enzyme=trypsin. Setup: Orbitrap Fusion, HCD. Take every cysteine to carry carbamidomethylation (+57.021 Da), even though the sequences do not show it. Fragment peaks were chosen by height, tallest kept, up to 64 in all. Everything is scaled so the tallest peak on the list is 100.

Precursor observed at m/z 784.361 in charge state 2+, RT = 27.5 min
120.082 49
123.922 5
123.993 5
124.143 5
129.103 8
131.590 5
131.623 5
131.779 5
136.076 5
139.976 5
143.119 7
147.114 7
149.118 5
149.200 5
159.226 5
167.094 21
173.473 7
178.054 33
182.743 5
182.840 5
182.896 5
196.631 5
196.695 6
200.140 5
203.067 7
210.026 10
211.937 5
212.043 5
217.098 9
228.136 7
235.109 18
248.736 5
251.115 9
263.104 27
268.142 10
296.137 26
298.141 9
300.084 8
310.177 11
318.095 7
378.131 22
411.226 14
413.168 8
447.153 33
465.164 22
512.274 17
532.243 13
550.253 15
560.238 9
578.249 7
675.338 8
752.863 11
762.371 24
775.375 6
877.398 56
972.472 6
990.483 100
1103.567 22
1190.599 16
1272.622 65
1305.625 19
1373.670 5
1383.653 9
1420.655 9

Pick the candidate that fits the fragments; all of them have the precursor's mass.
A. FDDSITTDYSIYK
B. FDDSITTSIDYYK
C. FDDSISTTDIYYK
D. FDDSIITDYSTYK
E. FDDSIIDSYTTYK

E; FDDSIIDSYTTYK. Matching the b and y ions to the spectrum gives 11 for A, 11 for B, 11 for C, 13 for D and 16 for E.

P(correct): 99%
Peak identities:
mz,ion
120.08,immonium F
129.10,y1-H2O
136.08,immonium Y
147.11,y1
203.07,DS internal
235.11,a2
263.10,b2
300.08,DDS-H2O internal
310.18,y2
318.10,DDS internal
378.13,b3
411.23,y3
447.15,b4-H2O
465.16,b4
512.27,y4
550.25,a5
560.24,b5-H2O
578.25,b5
675.34,y5
762.37,y6
877.40,y7
972.47,y8-H2O
990.48,y8
1103.57,y9
1190.60,y10
1305.63,y11
1420.66,y12